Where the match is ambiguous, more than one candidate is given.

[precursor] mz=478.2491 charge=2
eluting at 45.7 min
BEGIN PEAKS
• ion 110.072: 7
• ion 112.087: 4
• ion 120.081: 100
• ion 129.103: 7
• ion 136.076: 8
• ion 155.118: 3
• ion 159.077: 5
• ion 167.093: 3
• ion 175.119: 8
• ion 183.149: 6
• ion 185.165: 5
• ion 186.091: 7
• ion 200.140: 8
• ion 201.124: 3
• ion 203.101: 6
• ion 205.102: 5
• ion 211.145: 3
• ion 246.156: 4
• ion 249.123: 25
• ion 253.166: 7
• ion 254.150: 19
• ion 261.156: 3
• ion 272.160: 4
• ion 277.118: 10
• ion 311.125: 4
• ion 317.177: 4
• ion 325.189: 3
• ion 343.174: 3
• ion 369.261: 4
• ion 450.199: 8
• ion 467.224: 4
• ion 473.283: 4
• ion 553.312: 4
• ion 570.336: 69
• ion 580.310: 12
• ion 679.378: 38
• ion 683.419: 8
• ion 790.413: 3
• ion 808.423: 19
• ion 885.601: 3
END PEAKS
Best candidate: FEVIRYE (prob. 0.99)
PTMs: none; Formula: C45H66N10O13; Share of listed intensity explained: 48%; Backbone bonds with an ion: 4 of 6; Observed mass: 954.484 Da
Peak identities: imm. R-NH3 at 112.087, imm. F at 120.081, imm. Y at 136.076, a(2) at 249.123, b(2) at 277.118, y(2) at 311.125, internal-VIR at 369.261, y(3)-NH3 at 450.199, y(3) at 467.224, y(4) at 580.310, y(5) at 679.378
Another precursor seems to contribute: ASLLPLNAR, 2+, precursor 477.79. Ions: b(2) at 159.077, y(1) at 175.119, y(2) at 246.156, b(3) at 272.160, y(4) at 473.283, y(5) at 570.336, y(6) at 683.419

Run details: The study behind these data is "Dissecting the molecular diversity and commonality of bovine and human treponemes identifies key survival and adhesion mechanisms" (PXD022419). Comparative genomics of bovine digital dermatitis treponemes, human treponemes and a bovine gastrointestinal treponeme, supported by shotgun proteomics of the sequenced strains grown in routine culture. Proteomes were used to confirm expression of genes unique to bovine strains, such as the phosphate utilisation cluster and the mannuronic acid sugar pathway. The sample: material: cell pellet. Cleaved with trypsin. Acquisition was done on Q Exactive.